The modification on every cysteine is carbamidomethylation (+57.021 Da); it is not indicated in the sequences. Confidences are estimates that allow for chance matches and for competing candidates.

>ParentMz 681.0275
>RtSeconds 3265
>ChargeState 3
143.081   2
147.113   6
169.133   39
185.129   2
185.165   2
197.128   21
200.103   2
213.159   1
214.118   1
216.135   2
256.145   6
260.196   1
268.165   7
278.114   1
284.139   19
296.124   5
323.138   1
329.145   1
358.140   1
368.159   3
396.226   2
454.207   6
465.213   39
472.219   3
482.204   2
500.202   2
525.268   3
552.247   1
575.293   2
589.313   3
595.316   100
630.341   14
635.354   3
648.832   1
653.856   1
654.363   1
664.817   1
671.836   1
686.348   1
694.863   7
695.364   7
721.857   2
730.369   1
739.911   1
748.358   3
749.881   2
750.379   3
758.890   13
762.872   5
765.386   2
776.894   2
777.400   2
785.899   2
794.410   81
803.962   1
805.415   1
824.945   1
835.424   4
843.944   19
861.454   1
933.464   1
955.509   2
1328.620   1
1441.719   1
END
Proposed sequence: EKPVAQEPERIEFGGNIK - 99%
Mods: none | Chemical formula: C90H145N25O29 | Monoisotopic mass: 2040.0640 Da | Protein: Remodeling and spacing factor 1 (RSF1, Q96T23) | Neutral mass: 2040.061 Da | Stretches of unproven order: E1-K2, P8-E12, G15-N16
Interpreted peaks:
y1	147.11
y2	260.20
y4^2+	216.14
y6	635.35
y11^2+	630.34
y12^2+	694.86
y13^2+	758.89
y14^2+	794.41
y15^2+	843.94
y16^3+	595.32
b13^2+	777.40
y12-17^2+	686.35
y13-18^2+	749.88
y13-17^2+	750.38
y14-17^2+	785.90
y15-17^2+	835.42
b8-18	861.45
internal PVA	268.17
internal AQE	329.15
internal PVAQ	396.23
internal PVAQE	525.27
y12^2+ isotope	695.36

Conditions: The biological source of the sample is Homo sapiens. Conditions of this sample: strain: U2OS; treatment: hydroxyurea; time: 2 h; extract: His10-SUMO-2 conjugate purification (denaturing). Fragment ions were generated by HCD.